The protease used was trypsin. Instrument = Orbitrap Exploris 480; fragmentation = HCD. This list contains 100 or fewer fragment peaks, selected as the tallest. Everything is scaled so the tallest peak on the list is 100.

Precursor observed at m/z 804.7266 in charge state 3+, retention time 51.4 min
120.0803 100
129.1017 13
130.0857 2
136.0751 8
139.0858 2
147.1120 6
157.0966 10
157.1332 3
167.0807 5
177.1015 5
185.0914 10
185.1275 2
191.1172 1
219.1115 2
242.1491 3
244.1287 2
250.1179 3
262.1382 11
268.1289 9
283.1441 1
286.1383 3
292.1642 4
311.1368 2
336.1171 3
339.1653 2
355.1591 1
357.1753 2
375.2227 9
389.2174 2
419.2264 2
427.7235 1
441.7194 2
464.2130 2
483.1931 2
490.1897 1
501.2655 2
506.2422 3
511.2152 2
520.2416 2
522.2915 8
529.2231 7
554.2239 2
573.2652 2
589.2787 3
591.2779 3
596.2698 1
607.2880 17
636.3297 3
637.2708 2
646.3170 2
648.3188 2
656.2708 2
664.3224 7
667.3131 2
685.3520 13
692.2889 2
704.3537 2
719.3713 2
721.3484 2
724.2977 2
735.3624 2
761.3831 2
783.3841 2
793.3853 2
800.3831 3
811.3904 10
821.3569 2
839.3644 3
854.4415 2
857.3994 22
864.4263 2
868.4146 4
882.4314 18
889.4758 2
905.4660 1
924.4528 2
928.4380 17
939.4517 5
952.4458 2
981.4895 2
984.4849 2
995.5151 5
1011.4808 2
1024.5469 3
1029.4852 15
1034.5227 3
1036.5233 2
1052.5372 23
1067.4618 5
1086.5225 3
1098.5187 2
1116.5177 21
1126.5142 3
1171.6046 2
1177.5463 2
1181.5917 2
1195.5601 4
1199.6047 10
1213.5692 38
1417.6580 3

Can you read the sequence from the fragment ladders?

With m/z 804.7266 and charge 3+, the precursor has a neutral mass of 2411.158 Da.

y series, reading in from the C-terminus, initial value water plus a proton (19.018):
y1 147.1120: +128.0942 = K
y2 262.1382: +115.0262 = D
y3 375.2227: +113.0845 = L/I
y4 522.2915: +147.0688 = F
y5 685.3520: +163.0605 = Y
y6 800.3831: +115.0311 = D
y7 857.3994: +57.0163 = G
y8 928.4380: +71.0386 = A
y9 1029.4852: +101.0472 = T
y10 1116.5177: +87.0325 = S
y11 1213.5692: +97.0515 = P
y13 1417.6580: +204.0888 = tentatively F + G, order unknown
From the last y ion to the intact peptide (MH+): 994.51 = a stretch that the mass alone does not identify

The b ladder begins at 1.007 (a proton) and is read from the N-terminus:
b2 292.1642: +291.1569 = tentatively K + Y, order unknown
b4 464.2130: +172.0488 = tentatively D + G, order unknown
b6 664.3224: +200.1094 = tentatively L/I + S, or T + V, order unknown
b7 811.3904: +147.0680 = F
b8 882.4314: +71.0410 = A
b9 995.5151: +113.0837 = L/I
b10 1052.5372: +57.0221 = G
b11 1199.6047: +147.0675 = F

Combined: <gap 291.1569><gap 172.0488><gap 200.1094>FALGFPSTAGDYFLDK. These steps give only the mass of each gap. Mass does not tell L from I, so L stands for either.

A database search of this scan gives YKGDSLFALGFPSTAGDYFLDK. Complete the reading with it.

Gap 291.1569 -> YK (291.158)
Gap 172.0488 -> GD (172.048)
Gap 200.1094 -> SL (200.116)
The peptide's calculated mass is 2411.169 Da.

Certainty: confident
Peak labels: [(120.0803, "F immonium"), (129.1017, "y1-H2O"), (130.0857, "y1-NH3"), (136.0751, "Y immonium"), (147.1120, "y1"), (157.0966, "internal PS-CO"), (157.1332, "internal AL-CO"), (167.0807, "internal PS-H2O"), (185.0914, "internal PS"), (185.1275, "internal AL"), (191.1172, "internal FA-CO"), (219.1115, "internal FA"), (242.1491, "internal ALG"), (244.1287, "y2-H2O"), (262.1382, "y2"), (268.1289, "internal PST-H2O"), (283.1441, "internal YF-CO"), (286.1383, "internal PST"), (292.1642, "b2"), (311.1368, "internal YF"), (336.1171, "internal GDY"), (357.1753, "internal PSTA"), (375.2227, "y3"), (389.2174, "internal FALG"), (419.2264, "internal SLFA"), (441.7194, "b8++"), (464.2130, "b4"), (506.2422, "y9-H2O++"), (522.2915, "y4"), (529.2231, "internal PSTAGD"), (607.2880, "y11++"), (636.3297, "a6"), (646.3170, "b6-H2O"), (664.3224, "b6"), (685.3520, "y5"), (793.3853, "b7-H2O"), (800.3831, "y6"), (811.3904, "b7"), (854.4415, "a8"), (857.3994, "y7"), (882.4314, "b8"), (928.4380, "y8"), (995.5151, "b9"), (1011.4808, "y9-H2O"), (1024.5469, "a10"), (1029.4852, "y9"), (1034.5227, "b10-H2O"), (1052.5372, "b10"), (1116.5177, "y10"), (1171.6046, "a11"), (1181.5917, "b11-H2O"), (1195.5601, "y11-H2O"), (1199.6047, "b11"), (1213.5692, "y11"), (1417.6580, "y13")]